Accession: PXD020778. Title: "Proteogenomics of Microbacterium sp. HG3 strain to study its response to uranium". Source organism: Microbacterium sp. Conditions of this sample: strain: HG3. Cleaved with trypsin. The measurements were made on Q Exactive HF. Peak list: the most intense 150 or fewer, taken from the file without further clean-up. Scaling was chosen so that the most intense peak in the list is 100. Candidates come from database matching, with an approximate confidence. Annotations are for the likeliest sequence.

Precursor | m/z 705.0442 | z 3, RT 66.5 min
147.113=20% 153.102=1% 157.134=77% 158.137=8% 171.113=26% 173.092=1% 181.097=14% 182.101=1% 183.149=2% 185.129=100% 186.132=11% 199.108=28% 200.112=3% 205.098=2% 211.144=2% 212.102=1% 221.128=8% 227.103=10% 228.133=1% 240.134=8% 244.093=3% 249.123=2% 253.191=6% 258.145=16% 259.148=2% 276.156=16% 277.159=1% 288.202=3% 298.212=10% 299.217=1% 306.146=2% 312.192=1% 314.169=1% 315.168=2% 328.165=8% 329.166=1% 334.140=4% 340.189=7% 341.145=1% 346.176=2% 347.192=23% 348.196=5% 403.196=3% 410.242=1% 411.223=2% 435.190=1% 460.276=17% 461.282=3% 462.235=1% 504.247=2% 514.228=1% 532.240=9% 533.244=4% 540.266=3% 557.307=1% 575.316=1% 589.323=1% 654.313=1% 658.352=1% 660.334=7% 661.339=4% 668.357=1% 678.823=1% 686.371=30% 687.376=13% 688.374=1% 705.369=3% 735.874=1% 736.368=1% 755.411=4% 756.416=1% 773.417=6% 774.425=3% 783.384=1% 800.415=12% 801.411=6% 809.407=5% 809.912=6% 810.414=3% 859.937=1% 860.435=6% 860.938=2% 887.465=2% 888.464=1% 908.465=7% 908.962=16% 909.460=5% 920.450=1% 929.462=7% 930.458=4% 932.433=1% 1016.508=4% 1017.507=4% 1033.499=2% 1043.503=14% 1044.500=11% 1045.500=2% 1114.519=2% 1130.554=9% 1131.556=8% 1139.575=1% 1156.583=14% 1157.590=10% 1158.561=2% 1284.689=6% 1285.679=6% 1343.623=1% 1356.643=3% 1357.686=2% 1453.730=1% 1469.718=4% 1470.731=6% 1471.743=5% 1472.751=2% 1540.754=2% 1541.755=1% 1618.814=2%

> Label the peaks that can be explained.
147.113 is y1; 157.134 is a2; 158.137 is a2 iso1; 171.113 is PT-28 internal; 181.097 is PT-18 internal; 182.101 is PT-18 internal iso1; 183.149 is IP-28 internal; 185.129 is b2; 186.132 is b2 iso1; 199.108 is PT internal; 200.112 is PT internal iso1; 205.098 is FG internal; 211.144 is IP internal; 212.102 is NP internal; 221.128 is TF-28 internal; 227.103 is PE internal; 228.133 is LN internal; 244.093 is NE internal; 249.123 is TF internal; 258.145 is y2-18; 259.148 is y2-18 iso1; 276.156 is y2; 277.159 is y2 iso1; 298.212 is b3; 299.217 is b3 iso1; 306.146 is TFG internal; 312.192 is IPT internal; 314.169 is ELA internal; 315.168 is GEK internal; 328.165 is PTF-18 internal; 329.166 is PTF-18 internal iso1; 334.140 is FGE internal; 340.189 is PEL internal; 341.145 is ENP internal; 346.176 is PTF internal; 347.192 is y3; 348.196 is y3 iso1; 403.196 is PTFG internal; 411.223 is PELA internal; 435.190 is TFGE internal; 460.276 is y4; 461.282 is y4 iso1; 462.235 is FGEK internal; 532.240 is PTFGE internal; 533.244 is PTFGE internal iso1; 540.266 is PELAE internal; 589.323 is y5; 660.334 is PTFGEK internal; 661.339 is PTFGEK internal iso1; 668.357 is y6-18; 686.371 is y6; 687.376 is y6 iso1; 688.374 is y6 iso2; 735.874 is y13^2; 783.384 is y7-17; 800.415 is y7; 809.407 is y14^2; 809.912 is y14^2 iso1; 810.414 is y14^2 iso2; 859.937 is y15^2; 908.465 is y16^2; 929.462 is y8; 930.458 is y8 iso1; 1043.503 is y9; 1044.500 is y9 iso1; 1045.500 is y9 iso2; 1156.583 is y10; 1157.590 is y10 iso1; 1284.689 is y11; 1453.730 is y13-17; 1470.731 is y13; 1471.743 is y13 iso1; 1472.751 is y13 iso2

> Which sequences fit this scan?
ALIPTFGEKLNENPELAEK
Conf.: 99%

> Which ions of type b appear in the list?
b2 and b3.

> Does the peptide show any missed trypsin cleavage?
1: after K9.

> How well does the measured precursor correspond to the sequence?
The mass error is +0.2 ppm, as the calculated m/z is 705.0440.

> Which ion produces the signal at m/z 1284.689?
m/z: 1284.689 | Ion: y11 | Description: the last 11 residues (KLNENPELAEK), charge 1+